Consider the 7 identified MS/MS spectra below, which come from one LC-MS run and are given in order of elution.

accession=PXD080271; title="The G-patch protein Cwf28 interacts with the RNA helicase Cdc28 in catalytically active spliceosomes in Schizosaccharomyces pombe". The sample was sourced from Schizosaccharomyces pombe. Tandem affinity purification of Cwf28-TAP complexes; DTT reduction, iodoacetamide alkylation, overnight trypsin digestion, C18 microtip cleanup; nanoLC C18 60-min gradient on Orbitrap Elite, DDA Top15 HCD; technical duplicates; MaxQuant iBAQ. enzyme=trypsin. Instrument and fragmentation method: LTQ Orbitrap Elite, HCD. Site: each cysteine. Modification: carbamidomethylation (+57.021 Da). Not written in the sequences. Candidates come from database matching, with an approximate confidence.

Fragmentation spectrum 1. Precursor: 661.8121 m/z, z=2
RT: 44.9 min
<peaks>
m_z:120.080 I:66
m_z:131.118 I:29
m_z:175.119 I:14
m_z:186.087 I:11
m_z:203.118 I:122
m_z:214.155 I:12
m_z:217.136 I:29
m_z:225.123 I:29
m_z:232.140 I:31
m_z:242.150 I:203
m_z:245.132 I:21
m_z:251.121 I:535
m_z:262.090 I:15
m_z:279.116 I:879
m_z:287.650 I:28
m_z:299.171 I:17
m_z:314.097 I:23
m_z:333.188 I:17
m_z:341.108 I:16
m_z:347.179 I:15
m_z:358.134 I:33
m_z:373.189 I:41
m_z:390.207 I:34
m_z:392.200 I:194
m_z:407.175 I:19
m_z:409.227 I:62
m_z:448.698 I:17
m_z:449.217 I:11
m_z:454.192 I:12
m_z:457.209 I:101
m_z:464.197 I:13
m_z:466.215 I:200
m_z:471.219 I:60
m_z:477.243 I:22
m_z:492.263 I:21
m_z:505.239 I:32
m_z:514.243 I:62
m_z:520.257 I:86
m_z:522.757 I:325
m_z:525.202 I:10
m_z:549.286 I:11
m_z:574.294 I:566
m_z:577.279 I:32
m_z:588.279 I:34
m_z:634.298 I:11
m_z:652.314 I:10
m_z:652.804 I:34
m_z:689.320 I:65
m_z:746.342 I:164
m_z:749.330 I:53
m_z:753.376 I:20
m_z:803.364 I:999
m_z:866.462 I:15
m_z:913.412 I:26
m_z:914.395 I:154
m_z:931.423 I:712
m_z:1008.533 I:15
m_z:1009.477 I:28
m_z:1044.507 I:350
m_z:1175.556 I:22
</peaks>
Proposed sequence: FMIQGGDPSGTGR
Assignment confidence: 99%
Peaks accounted for: 175.119 (y1) | 232.140 (y2) | 333.188 (y3) | 390.207 (y4) | 477.243 (y5) | 574.294 (y6) | 287.650 (y6^2) | 689.320 (y7) | 746.342 (y8) | 803.364 (y9) | 931.423 (y10) | 466.215 (y10^2) | 1044.507 (y11) | 522.757 (y11^2) | 1175.556 (y12) | 588.279 (y12^2) | 279.116 (b2) | 392.200 (b3) | 520.257 (b4) | 577.279 (b5) | 634.298 (b6) | 749.330 (b7) | 913.412 (y10-H2O) | 914.395 (y10-NH3) | 457.209 (y10-H2O^2) | 514.243 (y11-NH3^2) | 251.121 (a2) | 492.263 (a4) | 549.286 (a5) | 652.804 (prec-H2O^2) | 186.087 (int QG) | 214.155 (int IQ-CO) | 217.136 (int MI-CO) | 242.150 (int IQ) | 245.132 (int MI) | 299.171 (int IQG) | 358.134 (int QGGD) | 373.189 (int MIQ) | 120.080 (imm F)

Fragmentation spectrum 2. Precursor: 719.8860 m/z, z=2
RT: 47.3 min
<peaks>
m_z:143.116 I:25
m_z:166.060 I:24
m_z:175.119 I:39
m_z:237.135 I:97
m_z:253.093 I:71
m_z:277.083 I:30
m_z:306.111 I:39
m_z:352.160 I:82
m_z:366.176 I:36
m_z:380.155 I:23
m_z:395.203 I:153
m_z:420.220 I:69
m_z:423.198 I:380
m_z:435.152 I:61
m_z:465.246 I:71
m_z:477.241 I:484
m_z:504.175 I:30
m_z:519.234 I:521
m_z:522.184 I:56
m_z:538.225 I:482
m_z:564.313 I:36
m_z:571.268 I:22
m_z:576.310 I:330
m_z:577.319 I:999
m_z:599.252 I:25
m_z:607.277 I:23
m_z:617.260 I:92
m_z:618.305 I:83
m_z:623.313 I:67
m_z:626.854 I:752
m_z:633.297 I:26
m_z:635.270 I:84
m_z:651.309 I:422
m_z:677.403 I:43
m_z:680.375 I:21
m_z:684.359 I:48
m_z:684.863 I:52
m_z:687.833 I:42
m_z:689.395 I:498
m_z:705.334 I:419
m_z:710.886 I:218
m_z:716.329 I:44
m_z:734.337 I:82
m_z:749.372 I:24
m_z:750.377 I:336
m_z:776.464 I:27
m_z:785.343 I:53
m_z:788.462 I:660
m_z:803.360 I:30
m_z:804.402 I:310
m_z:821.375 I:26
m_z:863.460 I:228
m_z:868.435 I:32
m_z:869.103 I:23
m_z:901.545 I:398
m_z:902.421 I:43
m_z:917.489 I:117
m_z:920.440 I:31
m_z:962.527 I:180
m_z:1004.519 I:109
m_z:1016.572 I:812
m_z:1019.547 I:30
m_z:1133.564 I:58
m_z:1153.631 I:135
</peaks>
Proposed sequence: ADVHDIVLVGGSTR
Assignment confidence: 99%
Peaks accounted for: 175.119 (y1) | 420.220 (y4) | 477.241 (y5) | 576.310 (y6) | 689.395 (y7) | 788.462 (y8) | 901.545 (y9) | 1016.572 (y10) | 1153.631 (y11) | 577.319 (y11^2) | 626.854 (y12^2) | 423.198 (b4) | 538.225 (b5) | 651.309 (b6) | 750.377 (b7) | 863.460 (b8) | 962.527 (b9) | 1019.547 (b10) | 633.297 (b6-H2O) | 395.203 (a4) | 623.313 (a6) | 710.886 (prec-H2O^2) | 237.135 (int VH) | 253.093 (int HD) | 352.160 (int DVH) | 366.176 (int HDI) | 465.246 (int VHDI)

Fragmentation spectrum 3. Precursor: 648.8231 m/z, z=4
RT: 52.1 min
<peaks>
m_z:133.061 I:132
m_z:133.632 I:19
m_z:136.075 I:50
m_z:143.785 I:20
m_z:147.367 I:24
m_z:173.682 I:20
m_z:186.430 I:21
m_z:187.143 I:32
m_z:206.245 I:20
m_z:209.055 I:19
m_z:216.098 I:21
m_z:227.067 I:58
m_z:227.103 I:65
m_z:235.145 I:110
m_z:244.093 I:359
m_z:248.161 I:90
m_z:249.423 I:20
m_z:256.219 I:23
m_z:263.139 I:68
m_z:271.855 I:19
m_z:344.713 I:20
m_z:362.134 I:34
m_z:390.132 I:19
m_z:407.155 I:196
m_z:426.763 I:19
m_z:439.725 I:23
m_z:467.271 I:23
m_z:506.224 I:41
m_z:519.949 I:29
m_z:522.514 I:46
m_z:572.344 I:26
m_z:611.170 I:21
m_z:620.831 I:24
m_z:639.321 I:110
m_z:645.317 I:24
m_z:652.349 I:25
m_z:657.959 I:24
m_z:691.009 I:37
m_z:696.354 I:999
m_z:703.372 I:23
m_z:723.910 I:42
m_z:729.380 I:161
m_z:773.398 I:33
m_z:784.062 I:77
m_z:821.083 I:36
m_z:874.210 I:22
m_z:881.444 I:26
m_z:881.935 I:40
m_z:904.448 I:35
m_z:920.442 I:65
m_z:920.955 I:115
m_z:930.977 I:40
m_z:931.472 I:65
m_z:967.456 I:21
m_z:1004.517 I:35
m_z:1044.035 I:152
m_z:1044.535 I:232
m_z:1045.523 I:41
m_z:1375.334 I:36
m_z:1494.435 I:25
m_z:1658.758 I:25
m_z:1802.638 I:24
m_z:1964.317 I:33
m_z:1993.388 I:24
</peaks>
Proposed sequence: DQYVPEVSELEKDKINVDQDTK
Assignment confidence: 90%
Peaks accounted for: 248.161 (y2) | 652.349 (y11^2) | 773.398 (y13^2) | 881.444 (y15^2) | 930.977 (y16^2) | 1044.035 (y18^2) | 696.354 (y18^3) | 729.380 (y19^3) | 244.093 (b2) | 407.155 (b3) | 506.224 (b4) | 227.067 (b2-NH3) | 390.132 (b3-NH3) | 216.098 (a2) | 227.103 (int PE) | 235.145 (int YV-CO) | 263.139 (int YV) | 136.075 (imm Y) | 931.472 (y16^2 13C) | 1044.535 (y18^2 13C)

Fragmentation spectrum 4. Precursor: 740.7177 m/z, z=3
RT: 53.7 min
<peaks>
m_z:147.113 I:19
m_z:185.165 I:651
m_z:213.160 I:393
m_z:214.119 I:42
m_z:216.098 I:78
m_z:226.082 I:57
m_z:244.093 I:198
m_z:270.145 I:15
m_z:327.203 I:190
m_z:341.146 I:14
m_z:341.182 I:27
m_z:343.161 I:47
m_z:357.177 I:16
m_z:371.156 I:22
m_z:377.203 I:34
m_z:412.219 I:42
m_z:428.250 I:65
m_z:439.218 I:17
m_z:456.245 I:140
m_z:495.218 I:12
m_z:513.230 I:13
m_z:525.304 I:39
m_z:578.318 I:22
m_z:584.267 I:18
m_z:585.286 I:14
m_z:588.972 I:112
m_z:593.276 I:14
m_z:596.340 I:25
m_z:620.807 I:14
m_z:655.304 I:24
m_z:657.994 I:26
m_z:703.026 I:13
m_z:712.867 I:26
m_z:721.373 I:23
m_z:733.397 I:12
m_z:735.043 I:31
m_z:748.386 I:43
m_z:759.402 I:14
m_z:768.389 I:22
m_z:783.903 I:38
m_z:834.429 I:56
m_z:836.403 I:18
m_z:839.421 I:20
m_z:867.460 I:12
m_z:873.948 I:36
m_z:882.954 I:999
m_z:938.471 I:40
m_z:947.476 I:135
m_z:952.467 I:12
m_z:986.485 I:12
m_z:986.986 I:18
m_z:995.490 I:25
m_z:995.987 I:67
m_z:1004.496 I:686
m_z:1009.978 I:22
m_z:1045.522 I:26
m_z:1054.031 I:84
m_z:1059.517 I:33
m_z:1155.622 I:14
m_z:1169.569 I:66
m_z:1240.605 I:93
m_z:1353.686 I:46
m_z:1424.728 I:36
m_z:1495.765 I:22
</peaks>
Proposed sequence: IVNEPTAAAIAYGLDKTDTEK
Assignment confidence: 99%
Peaks accounted for: 147.113 (y1) | 377.203 (y3) | 593.276 (y5) | 721.373 (y6) | 836.403 (y7) | 1169.569 (y10) | 585.286 (y10^2) | 1240.605 (y11) | 620.807 (y11^2) | 1353.686 (y12) | 1424.728 (y13) | 712.867 (y13^2) | 1495.765 (y14) | 748.386 (y14^2) | 783.903 (y15^2) | 834.429 (y16^2) | 882.954 (y17^2) | 947.476 (y18^2) | 1004.496 (y19^2) | 1054.031 (y20^2) | 703.026 (y20^3) | 213.160 (b2) | 327.203 (b3) | 456.245 (b4) | 867.460 (b9) | 873.948 (y17-H2O^2) | 938.471 (y18-H2O^2) | 995.490 (y19-H2O^2) | 995.987 (y19-NH3^2) | 1045.522 (y20-NH3^2) | 439.218 (b4-NH3) | 185.165 (a2) | 428.250 (a4) | 735.043 (prec-NH3^3) | 214.119 (int VN) | 216.098 (int NE-CO) | 226.082 (int NE-H2O) | 244.093 (int NE) | 270.145 (int PTA) | 341.146 (int NEP) | 341.182 (int PTAA) | 343.161 (int VNE) | 412.219 (int PTAAA) | 525.304 (int PTAAAI)

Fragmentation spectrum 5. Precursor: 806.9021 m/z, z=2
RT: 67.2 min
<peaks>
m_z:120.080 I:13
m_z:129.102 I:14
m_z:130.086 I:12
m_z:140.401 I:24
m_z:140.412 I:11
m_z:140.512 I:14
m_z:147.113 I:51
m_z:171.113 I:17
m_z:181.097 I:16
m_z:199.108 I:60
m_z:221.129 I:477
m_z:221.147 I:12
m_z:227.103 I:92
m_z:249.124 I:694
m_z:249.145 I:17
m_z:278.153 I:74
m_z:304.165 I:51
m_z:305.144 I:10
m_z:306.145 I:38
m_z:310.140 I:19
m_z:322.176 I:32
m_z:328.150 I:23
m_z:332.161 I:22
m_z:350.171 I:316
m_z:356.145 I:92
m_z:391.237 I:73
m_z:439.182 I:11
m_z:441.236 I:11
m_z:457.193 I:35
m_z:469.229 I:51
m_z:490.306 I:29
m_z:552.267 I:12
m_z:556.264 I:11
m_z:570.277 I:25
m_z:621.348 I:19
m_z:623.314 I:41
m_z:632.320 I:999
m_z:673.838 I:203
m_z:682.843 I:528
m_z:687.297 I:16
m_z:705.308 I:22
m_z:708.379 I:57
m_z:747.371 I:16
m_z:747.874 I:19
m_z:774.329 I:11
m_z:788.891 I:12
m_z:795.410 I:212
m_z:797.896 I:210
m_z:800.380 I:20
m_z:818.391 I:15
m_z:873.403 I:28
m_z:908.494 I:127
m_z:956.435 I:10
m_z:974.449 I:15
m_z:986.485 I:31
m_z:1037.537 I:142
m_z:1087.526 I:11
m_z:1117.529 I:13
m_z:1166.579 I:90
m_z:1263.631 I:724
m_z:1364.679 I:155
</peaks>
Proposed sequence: TFTPEEISSMVLMK
Assignment confidence: 99%
Peaks accounted for: 147.113 (y1) | 278.153 (y2) | 391.237 (y3) | 490.306 (y4) | 621.348 (y5) | 708.379 (y6) | 795.410 (y7) | 908.494 (y8) | 1037.537 (y9) | 1166.579 (y10) | 1263.631 (y11) | 632.320 (y11^2) | 1364.679 (y12) | 682.843 (y12^2) | 249.124 (b2) | 350.171 (b3) | 705.308 (b6) | 818.391 (b7) | 129.102 (y1-H2O) | 130.086 (y1-NH3) | 623.314 (y11-H2O^2) | 673.838 (y12-H2O^2) | 747.371 (y13-H2O^2) | 332.161 (b3-H2O) | 687.297 (b6-H2O) | 800.380 (b7-H2O) | 974.449 (b9-H2O) | 221.129 (a2) | 322.176 (a3) | 797.896 (prec-H2O^2) | 171.113 (int TP-CO) | 181.097 (int TP-H2O) | 199.108 (int TP) | 227.103 (int PE) | 310.140 (int TPE-H2O) | 328.150 (int TPE) | 356.145 (int PEE) | 457.193 (int TPEE) | 469.229 (int PEEI) | 556.264 (int PEEIS) | 120.080 (imm F) | 747.874 (y13-H2O^2 13C)

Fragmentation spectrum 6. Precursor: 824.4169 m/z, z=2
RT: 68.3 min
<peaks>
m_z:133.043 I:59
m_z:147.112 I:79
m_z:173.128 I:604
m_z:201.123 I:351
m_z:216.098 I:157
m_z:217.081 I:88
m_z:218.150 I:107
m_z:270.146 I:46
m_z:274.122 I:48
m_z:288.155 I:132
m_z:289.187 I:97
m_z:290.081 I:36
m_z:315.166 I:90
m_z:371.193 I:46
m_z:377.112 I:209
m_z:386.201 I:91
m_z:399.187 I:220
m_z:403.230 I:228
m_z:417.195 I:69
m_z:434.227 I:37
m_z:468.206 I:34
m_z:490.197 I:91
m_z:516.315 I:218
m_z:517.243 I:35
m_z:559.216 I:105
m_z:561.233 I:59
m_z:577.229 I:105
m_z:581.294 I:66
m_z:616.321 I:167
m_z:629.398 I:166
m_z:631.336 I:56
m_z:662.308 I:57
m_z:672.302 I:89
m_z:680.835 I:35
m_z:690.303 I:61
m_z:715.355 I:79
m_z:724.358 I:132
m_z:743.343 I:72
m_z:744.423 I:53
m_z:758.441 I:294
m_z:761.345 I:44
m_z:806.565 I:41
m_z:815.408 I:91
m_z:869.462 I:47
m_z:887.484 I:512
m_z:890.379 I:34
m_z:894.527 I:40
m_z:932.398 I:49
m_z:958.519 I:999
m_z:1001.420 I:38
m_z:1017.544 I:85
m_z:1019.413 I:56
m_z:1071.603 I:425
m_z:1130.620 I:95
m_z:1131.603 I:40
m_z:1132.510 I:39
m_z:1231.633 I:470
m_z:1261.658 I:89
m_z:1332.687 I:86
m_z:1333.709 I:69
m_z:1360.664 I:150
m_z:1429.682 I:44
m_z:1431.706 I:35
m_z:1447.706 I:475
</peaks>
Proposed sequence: SISECLAEEIINAAK
Assignment confidence: 99%
Peaks accounted for: 147.112 (y1) | 218.150 (y2) | 289.187 (y3) | 403.230 (y4) | 516.315 (y5) | 629.398 (y6) | 758.441 (y7) | 887.484 (y8) | 958.519 (y9) | 1071.603 (y10) | 1231.633 (y11) | 616.321 (y11^2) | 1360.664 (y12) | 680.835 (y12^2) | 1447.706 (y13) | 724.358 (y13^2) | 201.123 (b2) | 288.155 (b3) | 417.195 (b4) | 577.229 (b5) | 761.345 (b7) | 1132.510 (b10) | 386.201 (y4-NH3) | 869.462 (y8-H2O) | 715.355 (y13-H2O^2) | 270.146 (b3-H2O) | 399.187 (b4-H2O) | 559.216 (b5-H2O) | 672.302 (b6-H2O) | 743.343 (b7-H2O) | 1001.420 (b9-H2O) | 173.128 (a2) | 815.408 (prec-H2O^2) | 217.081 (int SE) | 274.122 (int CL) | 290.081 (int EC) | 377.112 (int SEC) | 490.197 (int ISEC) | 133.043 (imm C(cam))

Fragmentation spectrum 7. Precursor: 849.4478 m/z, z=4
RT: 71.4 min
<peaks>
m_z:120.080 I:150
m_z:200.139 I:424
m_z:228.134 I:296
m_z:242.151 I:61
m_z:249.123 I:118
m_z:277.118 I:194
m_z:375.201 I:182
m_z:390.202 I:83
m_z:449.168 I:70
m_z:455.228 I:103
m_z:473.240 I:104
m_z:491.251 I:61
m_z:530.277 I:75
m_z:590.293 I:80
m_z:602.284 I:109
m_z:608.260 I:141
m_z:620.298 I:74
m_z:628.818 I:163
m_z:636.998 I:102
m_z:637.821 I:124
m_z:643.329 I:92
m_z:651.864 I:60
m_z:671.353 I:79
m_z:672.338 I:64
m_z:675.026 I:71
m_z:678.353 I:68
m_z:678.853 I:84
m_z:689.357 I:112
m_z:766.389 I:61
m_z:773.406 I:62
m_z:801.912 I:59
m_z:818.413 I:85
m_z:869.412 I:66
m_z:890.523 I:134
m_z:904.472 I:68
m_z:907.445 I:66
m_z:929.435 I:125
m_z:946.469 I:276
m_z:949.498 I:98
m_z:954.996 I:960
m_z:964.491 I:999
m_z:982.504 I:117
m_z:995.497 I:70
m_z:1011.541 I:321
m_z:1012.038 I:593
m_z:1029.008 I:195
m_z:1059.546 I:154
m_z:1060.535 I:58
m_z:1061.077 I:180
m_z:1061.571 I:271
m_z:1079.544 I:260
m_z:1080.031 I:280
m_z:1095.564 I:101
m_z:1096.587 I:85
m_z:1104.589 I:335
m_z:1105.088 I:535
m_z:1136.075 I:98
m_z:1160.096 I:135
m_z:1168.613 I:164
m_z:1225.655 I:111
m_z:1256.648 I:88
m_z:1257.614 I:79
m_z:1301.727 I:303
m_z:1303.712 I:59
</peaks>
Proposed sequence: NLFNTVEQLQSVLPNCHVPSNLSTESLLIK
Assignment confidence: 90%
Peaks accounted for: 890.523 (y8) | 1301.727 (y12) | 954.996 (y17^2) | 636.998 (y17^3) | 1011.541 (y18^2) | 1061.077 (y19^2) | 1104.589 (y20^2) | 1168.613 (y21^2) | 228.134 (b2) | 375.201 (b3) | 590.293 (b5) | 689.357 (b6) | 818.413 (b7) | 946.469 (b8) | 1059.546 (b9) | 1095.564 (y20-H2O^2) | 1160.096 (y21-NH3^2) | 671.353 (b6-H2O) | 672.338 (b6-NH3) | 929.435 (b8-NH3) | 1256.648 (b11-H2O) | 1257.614 (b11-NH3) | 200.139 (a2) | 242.151 (int QL) | 608.260 (int PNCHV) | 120.080 (imm F) | 1012.038 (y18^2 13C) | 1061.571 (y19^2 13C) | 1105.088 (y20^2 13C)